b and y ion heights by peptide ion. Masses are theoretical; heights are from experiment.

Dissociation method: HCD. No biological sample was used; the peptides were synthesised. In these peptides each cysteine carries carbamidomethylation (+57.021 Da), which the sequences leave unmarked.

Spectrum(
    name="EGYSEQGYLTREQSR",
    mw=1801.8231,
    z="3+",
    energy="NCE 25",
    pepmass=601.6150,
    peakList=[(175.119,3,"y1"),(187.071,7,"b2"),(338.180,2,"y5 2+"),(350.135,4,"b3"),(388.704,7,"y6 2+"),(445.246,18,"y7 2+"),(526.778,12,"y8 2+"),(555.289,91,"y9 2+"),(619.318,100,"y10 2+"),(683.839,58,"y11 2+"),(727.355,92,"y12 2+"),(808.887,20,"y13 2+"),(837.398,11,"y14 2+")]
)

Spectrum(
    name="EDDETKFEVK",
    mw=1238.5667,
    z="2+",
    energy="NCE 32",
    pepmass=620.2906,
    peakList=[(147.113,89,"y1"),(245.077,34,"b2"),(246.181,100,"y2"),(325.697,1,"y5 2+"),(360.104,14,"b3"),(375.224,14,"y3"),(376.221,7,"y6 2+"),(440.742,7,"y7 2+"),(489.146,6,"b4"),(497.704,1,"b8 2+"),(498.256,41,"y8 2+"),(522.292,44,"y4"),(555.769,28,"y9 2+"),(590.194,6,"b5"),(650.387,25,"y5"),(718.289,4,"b6"),(751.435,38,"y6"),(865.357,9,"b7"),(880.477,12,"y7"),(994.400,17,"b8"),(995.504,16,"y8"),(1093.468,5,"b9"),(1110.531,6,"y9")]
)

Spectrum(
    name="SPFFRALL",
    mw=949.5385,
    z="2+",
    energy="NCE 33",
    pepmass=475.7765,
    peakList=[(132.102,9,"y1"),(185.092,17,"b2"),(245.186,2,"y2"),(318.169,2,"b5 2+"),(332.160,3,"b3"),(353.687,3,"b6 2+"),(383.734,1,"y6 2+"),(410.229,1,"b7 2+"),(432.261,26,"y7 2+"),(472.324,8,"y4"),(479.229,1,"b4"),(619.393,53,"y5"),(706.367,6,"b6"),(766.461,100,"y6"),(819.451,4,"b7"),(863.514,8,"y7")]
)

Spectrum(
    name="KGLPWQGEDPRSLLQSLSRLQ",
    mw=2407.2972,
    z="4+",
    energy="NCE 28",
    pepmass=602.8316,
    peakList=[(147.076,12,"y1"),(260.160,3,"y2"),(291.674,12,"b5 2+"),(299.208,12,"b3"),(308.692,8,"y5 2+"),(352.208,3,"y6 2+"),(355.703,8,"b6 2+"),(384.214,3,"b7 2+"),(396.261,6,"b4"),(416.262,7,"y3"),(448.735,2,"b8 2+"),(503.294,100,"y4"),(506.248,2,"b9 2+"),(569.306,1,"b15 3+"),(582.340,14,"b5"),(598.316,15,"b16 3+"),(616.378,27,"y5"),(632.825,4,"b11 2+"),(676.341,3,"b12 2+"),(699.415,28,"y12 2+"),(703.410,61,"y6"),(704.039,2,"y18 3+"),(710.398,5,"b6"),(717.055,3,"b19 3+"),(732.883,41,"b13 2+"),(754.750,2,"b20 3+"),(756.928,3,"y13 2+"),(767.420,2,"b7"),(789.425,66,"b14 2+"),(821.450,2,"y14 2+"),(831.468,6,"y7"),(849.960,23,"y15 2+"),(853.455,24,"b15 2+"),(896.462,3,"b8"),(896.971,28,"b16 2+"),(913.990,2,"y16 2+"),(1011.489,33,"b9")]
)